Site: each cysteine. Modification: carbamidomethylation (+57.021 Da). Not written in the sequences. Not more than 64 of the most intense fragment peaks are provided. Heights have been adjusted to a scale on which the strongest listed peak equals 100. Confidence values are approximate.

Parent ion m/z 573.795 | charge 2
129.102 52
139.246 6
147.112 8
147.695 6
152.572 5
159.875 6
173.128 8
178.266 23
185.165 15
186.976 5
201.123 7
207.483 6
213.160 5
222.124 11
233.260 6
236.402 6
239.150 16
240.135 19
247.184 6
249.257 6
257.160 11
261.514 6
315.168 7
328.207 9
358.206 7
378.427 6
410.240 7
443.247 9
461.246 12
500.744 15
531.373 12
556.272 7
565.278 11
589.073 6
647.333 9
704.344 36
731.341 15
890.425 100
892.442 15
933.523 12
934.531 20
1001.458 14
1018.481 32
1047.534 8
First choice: KQWGWTQGR
Certainty: 0.99
Chemical formula: C52H75N17O13 | Explained intensity: 48% | Bonds covered: 5 of 8 | Protein: Large ribosomal subunit protein uL22 (Rpl17, Q9CPR4) | Residues: 74-82
Marked peaks: y4 461.246, y5 647.333, y6 704.344, y7 890.425, y8 1018.481, b2 257.160, y4-H2O++ 222.124, y8-NH3 1001.458, y8-H2O++ 500.744, b2-H2O 239.150, b2-NH3 240.135, p-NH3++ 565.278

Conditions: organism=Mus musculus. enzyme=trypsin. Instrument: Orbitrap Fusion Lumos (fragmentation by HCD).